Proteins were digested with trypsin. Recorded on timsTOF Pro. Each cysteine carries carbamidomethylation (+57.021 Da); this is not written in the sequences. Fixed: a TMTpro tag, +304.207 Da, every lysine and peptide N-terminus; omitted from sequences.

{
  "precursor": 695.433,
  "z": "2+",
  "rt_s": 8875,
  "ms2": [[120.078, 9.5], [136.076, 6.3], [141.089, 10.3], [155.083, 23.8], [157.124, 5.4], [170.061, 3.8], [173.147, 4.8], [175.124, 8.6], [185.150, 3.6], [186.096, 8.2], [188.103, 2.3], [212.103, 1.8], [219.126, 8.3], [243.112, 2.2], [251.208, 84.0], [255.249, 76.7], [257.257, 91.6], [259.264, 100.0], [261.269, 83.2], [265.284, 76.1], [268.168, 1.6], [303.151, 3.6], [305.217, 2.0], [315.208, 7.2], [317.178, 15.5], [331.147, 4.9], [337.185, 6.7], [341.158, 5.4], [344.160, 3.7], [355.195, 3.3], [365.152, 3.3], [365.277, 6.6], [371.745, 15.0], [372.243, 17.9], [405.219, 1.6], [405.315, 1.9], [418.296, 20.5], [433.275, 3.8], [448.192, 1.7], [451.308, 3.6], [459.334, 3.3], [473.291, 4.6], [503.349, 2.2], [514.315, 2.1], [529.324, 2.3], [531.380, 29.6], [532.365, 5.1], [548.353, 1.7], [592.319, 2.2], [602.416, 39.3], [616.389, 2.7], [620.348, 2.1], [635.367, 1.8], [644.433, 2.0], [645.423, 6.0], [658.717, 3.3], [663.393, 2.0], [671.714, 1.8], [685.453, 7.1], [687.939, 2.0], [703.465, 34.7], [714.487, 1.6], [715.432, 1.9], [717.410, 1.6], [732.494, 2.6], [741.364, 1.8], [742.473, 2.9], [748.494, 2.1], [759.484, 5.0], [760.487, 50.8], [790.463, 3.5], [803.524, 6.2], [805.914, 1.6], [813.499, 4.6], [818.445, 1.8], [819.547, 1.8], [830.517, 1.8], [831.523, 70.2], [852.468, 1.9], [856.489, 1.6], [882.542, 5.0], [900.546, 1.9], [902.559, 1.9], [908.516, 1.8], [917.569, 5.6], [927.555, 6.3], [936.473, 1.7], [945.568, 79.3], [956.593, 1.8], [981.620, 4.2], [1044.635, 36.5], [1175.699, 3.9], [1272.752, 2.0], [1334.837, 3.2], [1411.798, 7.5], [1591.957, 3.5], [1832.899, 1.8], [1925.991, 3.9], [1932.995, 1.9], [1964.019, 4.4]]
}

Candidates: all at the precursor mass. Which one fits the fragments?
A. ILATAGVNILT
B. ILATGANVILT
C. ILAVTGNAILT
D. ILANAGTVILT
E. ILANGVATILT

B, sequence ILATGANVILT.

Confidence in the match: 0.99
Peak annotations: 418.296 is b1+, 531.380 is b2+, 602.416 is b3+, 685.453 is b4-H2O+, 703.465 is b4+, 732.494 is a5+, 742.473 is b5-H2O+, 760.487 is b5+, 803.524 is a6+, 831.523 is b6+, 917.569 is a7+, 927.555 is b7-H2O+, 945.568 is b7+, 1044.635 is b8+